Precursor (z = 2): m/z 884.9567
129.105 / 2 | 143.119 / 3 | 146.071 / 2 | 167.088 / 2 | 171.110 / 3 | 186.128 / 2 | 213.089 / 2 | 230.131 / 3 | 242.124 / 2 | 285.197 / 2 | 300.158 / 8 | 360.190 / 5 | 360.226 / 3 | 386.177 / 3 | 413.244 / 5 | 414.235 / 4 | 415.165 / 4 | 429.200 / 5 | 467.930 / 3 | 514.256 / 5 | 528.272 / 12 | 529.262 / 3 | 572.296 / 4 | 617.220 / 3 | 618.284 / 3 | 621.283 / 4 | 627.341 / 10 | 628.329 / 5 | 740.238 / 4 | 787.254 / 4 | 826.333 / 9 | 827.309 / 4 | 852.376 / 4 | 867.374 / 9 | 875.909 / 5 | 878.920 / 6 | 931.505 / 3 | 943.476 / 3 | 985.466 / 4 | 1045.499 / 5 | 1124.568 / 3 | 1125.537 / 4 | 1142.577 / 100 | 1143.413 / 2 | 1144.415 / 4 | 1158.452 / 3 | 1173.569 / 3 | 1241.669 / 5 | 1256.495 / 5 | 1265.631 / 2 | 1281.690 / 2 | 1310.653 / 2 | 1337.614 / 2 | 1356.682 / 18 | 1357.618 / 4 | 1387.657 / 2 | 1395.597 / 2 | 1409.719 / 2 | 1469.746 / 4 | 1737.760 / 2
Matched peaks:
618.284,y5+
1142.577,y10+
1241.669,y11+
1356.682,y12+
1469.746,y13+
171.110,b2+
300.158,b3+
413.244,b4+
528.272,b5+
627.341,b6+
1409.719,b13+
514.256,y9-H2O++
1124.568,y10-H2O+
1125.537,y10-NH3+
143.119,a2+
429.200,internal-AEID
Leading candidate: VAEIDVPNSLLEEQGR
Confidence: 90%
Mods: none | Formula: C75H125N21O28 | Theoretical neutral mass: 1767.9003 Da | Matched intensity: 56% | Precursor neutral mass: 1767.899 Da | Stretches of unproven order: V1-A2, P7-L11, Q14-R16

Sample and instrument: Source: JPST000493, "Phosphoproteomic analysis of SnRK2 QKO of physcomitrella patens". The sample: organism: Physcomitrella patens. The sample was digested using trypsin. The mass spectrometer used for acquisition was TripleTOF 5600.